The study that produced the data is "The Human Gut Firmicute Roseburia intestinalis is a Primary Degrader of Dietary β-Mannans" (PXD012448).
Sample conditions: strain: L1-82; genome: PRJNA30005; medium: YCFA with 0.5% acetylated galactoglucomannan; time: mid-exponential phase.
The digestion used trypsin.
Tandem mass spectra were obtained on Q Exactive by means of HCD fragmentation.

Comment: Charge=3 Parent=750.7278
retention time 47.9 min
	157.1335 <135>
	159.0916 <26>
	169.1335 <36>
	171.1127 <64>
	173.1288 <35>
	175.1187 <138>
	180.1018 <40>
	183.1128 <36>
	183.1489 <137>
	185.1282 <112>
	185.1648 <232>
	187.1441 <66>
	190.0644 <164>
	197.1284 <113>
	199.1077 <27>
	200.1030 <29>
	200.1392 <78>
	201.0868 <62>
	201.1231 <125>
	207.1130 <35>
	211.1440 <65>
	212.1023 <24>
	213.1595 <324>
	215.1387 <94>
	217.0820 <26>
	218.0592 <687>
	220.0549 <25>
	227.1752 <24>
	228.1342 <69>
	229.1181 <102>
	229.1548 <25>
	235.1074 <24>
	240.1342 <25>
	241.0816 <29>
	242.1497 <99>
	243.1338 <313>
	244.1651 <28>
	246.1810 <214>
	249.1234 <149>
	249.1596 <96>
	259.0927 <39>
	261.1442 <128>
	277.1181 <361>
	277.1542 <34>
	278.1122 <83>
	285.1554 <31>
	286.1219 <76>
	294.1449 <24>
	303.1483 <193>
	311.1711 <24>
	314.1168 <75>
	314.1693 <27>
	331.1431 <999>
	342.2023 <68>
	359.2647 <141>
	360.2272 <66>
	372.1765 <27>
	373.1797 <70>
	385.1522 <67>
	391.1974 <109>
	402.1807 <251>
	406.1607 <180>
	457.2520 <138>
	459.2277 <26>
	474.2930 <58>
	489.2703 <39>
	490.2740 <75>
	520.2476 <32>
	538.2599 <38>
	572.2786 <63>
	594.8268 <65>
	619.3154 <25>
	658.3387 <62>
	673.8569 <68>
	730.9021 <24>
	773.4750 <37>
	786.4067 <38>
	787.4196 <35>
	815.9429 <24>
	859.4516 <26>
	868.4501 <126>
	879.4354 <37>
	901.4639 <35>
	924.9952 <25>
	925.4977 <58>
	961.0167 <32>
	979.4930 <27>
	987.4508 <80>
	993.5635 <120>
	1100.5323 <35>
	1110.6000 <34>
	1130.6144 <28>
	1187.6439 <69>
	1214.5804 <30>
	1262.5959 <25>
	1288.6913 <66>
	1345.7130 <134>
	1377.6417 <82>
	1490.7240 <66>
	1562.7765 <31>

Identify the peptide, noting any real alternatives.
  C[Carbamidomethyl]GLAIYNLGTGHGYSVLDIVK: near certain

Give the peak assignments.
a2 190.0644, b2 218.0592, y2-NH3 229.1548, int. GLA 242.1497, y2 246.1810, int. NLG 285.1554, a3 303.1483, b3 331.1431, int. LDI 342.2023, y3 359.2647, int. IYN 391.1974, b4 402.1807, y4 474.2930, y7 773.4750, y16-H2O²⁺ 859.4516, y16²⁺ 868.4501, y17²⁺ 924.9952, y9 993.5635, y10 1130.6144, y11 1187.6439, y12 1288.6913, y13 1345.7130

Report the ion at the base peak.
The peak at m/z 331.1431 is assigned to b3, which represents the first 3 residues (CGL), charge 1+.

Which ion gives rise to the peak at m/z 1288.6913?
m/z 1288.6913, ion y12, the last 12 residues (TGHGYSVLDIVK), charge 1+.

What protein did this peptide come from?
UDP-glucose 4-epimerase (galE, C7GG02), residues 269 to 289; number of other genes with the same peptide: 1.